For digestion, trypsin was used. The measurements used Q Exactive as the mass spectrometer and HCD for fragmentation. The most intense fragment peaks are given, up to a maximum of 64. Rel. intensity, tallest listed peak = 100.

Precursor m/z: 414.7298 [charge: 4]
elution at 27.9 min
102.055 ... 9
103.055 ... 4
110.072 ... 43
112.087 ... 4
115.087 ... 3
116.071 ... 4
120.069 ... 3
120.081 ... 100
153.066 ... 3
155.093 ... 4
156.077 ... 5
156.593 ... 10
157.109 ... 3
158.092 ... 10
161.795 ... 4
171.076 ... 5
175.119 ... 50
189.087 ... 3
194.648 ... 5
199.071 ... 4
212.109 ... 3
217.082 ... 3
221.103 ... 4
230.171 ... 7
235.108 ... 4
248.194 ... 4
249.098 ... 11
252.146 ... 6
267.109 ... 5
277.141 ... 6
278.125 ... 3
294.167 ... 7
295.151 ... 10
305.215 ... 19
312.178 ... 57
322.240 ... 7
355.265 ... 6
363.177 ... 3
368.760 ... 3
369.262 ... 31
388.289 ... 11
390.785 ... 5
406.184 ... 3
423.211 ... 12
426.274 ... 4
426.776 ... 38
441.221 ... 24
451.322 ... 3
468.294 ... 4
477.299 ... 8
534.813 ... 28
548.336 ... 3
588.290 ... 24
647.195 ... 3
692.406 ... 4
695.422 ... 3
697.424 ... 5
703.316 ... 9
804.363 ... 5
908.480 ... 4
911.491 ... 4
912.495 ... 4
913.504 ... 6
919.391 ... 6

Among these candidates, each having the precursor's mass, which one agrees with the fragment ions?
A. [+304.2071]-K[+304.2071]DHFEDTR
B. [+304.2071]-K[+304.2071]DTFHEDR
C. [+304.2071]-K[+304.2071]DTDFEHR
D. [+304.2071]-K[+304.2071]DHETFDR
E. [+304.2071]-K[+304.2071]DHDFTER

Candidate C.

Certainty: very strong, 99%
Assignments: 102.055 [immonium E], 110.072 [immonium H], 112.087 [immonium R-NH3], 120.081 [immonium F], 156.593 [y2^2], 157.109 [y1-H2O], 158.092 [y1-NH3], 175.119 [y1], 189.087 [int DT-CO], 199.071 [int DT-H2O], 212.109 [y3-H2O^2], 217.082 [int DT], 235.108 [y5^3], 249.098 [int EH-H2O], 267.109 [int EH], 294.167 [y2-H2O], 295.151 [y2-NH3], 305.215 [cleaved tag], 312.178 [y2], 369.262 [b1^2], 423.211 [y3-H2O], 426.776 [b2^2], 441.221 [y3], 468.294 [b3-H2O^2], 477.299 [b3^2], 534.813 [b4^2], 588.290 [y4], 703.316 [y5], 804.363 [y6], 919.391 [y7]